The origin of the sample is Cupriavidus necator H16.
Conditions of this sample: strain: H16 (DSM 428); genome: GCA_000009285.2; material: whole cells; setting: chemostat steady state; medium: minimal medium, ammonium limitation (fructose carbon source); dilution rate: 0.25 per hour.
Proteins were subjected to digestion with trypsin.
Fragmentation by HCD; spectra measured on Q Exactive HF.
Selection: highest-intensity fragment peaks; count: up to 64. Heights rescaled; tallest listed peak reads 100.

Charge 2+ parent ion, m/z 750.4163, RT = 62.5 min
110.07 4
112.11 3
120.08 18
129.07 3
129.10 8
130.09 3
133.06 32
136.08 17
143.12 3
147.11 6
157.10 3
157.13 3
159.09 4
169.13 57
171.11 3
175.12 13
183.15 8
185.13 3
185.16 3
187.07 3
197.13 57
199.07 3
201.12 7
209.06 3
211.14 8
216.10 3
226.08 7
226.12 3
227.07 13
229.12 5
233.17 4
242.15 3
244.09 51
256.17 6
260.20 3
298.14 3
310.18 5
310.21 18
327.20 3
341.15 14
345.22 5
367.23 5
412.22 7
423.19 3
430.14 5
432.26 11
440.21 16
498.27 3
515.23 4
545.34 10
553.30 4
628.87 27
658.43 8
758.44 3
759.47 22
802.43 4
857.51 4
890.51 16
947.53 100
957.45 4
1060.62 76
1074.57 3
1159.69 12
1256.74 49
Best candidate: DQPVIGMTILSGLR
Estimated confidence: 0.99
Close rivals: none close
Mods: none; Error: +0.2 ppm; Cleavages seen: 11 of 13; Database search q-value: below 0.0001; Order taken from the database: D1-Q2, G12-L13
Fragment assignments:
110.07 4 ?
112.11 3 ?
120.08 18 ?
129.07 3 ?
129.10 8 ?
130.09 3 ?
133.06 32 ?
136.08 17 ?
143.12 3 int. IG-CO
147.11 6 ?
157.10 3 ?
157.13 3 ?
159.09 4 ?
169.13 57 int. PV-CO
171.11 3 int. IG
175.12 13 y1+
183.15 8 ?
185.13 3 ?
185.16 3 ?
187.07 3 ?
197.13 57 int. PV
199.07 3 ?
201.12 7 int. LS
209.06 3 ?
211.14 8 ?
216.10 3 a2+
226.08 7 b2-H2O+
226.12 3 int. QP
227.07 13 b2-NH3+
229.12 5 ?
233.17 4 ?
242.15 3 ?
244.09 51 b2+
256.17 6 ?
260.20 3 ?
298.14 3 ?
310.18 5 ?
310.21 18 int. PVI
327.20 3 ?
341.15 14 b3+
345.22 5 y3+
367.23 5 int. PVIG
412.22 7 a4+
423.19 3 b4-NH3+
430.14 5 ?
432.26 11 y4+
440.21 16 b4+
498.27 3 int. PVIGM
515.23 4 ?
545.34 10 y5+
553.30 4 b5+
628.87 27 y12++
658.43 8 y6+
758.44 3 ?
759.47 22 y7+
802.43 4 ?
857.51 4 ?
890.51 16 y8+
947.53 100 y9+
957.45 4 ?
1060.62 76 y10+
1074.57 3 ?
1159.69 12 y11+
1256.74 49 y12+